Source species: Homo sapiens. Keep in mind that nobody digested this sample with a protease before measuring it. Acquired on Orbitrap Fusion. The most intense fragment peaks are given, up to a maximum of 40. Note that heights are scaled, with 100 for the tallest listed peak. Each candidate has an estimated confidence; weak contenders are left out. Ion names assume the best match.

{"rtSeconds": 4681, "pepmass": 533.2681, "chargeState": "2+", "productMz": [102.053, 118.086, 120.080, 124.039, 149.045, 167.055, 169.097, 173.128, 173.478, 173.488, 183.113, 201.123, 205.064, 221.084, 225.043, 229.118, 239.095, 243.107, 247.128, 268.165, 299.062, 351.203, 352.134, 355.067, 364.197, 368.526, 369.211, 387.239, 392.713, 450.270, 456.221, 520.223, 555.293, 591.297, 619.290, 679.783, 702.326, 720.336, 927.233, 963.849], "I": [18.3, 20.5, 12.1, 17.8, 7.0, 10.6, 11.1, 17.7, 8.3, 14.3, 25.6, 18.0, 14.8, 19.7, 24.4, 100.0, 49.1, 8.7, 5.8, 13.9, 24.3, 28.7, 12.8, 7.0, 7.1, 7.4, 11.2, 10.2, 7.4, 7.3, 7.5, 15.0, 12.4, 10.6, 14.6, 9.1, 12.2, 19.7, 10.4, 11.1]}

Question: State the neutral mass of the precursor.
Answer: The calculation (m/z − 1.00728) × 2 returns 1064.522 Da.

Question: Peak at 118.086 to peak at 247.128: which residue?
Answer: The distance between the peaks is 129.042, which fits the residue mass of glutamate (E), 129.043.

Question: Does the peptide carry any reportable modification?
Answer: The answer is yes: oxidation on M2.

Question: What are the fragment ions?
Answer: {"229.118": "y2-H2O", "118.086": "y1", "720.336": "b7", "102.053": "imm(E)", "520.223": "b5", "205.064": "b2", "619.290": "b6", "268.165": "internal PAV", "352.134": "b3", "555.293": "b6-CH4SO", "702.326": "b7-H2O", "120.080": "imm(F)", "369.211": "internal PAVT", "591.297": "a6", "456.221": "b5-CH4SO", "247.128": "y2"}

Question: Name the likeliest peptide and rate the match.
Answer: GM(ox)FPAVTVEV, probability 99%

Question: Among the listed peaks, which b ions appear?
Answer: b2, b3, b5, b6 and b7.

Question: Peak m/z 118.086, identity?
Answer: Ion y1 is the peak at m/z 118.086: the last residue (V), charge 1+.